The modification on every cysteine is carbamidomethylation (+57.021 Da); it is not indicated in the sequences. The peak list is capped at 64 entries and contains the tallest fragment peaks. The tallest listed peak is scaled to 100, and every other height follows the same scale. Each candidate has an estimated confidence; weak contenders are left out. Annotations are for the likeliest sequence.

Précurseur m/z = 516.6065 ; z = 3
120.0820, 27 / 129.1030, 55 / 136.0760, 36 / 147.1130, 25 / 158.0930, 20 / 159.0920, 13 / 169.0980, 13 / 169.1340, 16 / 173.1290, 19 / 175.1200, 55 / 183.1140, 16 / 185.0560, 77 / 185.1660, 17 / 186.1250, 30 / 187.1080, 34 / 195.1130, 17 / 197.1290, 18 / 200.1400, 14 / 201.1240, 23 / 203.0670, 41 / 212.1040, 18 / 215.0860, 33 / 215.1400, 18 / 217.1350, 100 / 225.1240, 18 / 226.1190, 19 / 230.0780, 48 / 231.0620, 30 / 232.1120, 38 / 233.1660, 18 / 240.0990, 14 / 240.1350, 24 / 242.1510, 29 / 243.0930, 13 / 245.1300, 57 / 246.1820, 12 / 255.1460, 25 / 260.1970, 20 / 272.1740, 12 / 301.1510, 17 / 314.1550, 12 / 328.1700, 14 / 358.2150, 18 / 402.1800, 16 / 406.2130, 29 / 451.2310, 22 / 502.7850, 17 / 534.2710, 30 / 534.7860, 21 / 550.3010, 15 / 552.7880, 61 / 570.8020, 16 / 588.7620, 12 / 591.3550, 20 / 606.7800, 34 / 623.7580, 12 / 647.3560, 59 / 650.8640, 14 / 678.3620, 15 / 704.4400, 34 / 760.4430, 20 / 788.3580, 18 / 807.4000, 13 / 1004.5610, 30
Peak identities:
- y1 +K, 147.1130
- y2 +V, 246.1820
- y3 +C, 406.2130
- y4 +Q, 534.2710
- y5 +L, 647.3560
- y6 +I, 760.4430
- y8 +PF, 1004.5610
- y8++, 502.7850
- b2 +DD, 231.0620
- b7, 788.3580
- b8++ +I, 451.2310
- y1-H2O, 129.1030
- y11-NH3++, 650.8640
- a2, 203.0670
- int PFI, 358.2150
- int LQC, 402.1800
- imm. F, 120.0820
Putative peptide: DDQGKPFILQCVK (confidence 98%)
Mods: only the fixed ones
Share of listed intensity explained: 28%
Bond coverage: 8 of 12
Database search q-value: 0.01
Organism: Mytilus galloprovincialis
Neutral mass: 1546.798 Da

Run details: Sampled organism(s): Mytilus galloprovincialis. Conditions of this sample: material: digestive gland. Proteolysis: trypsin. Spectra were acquired on LTQ Orbitrap Velos.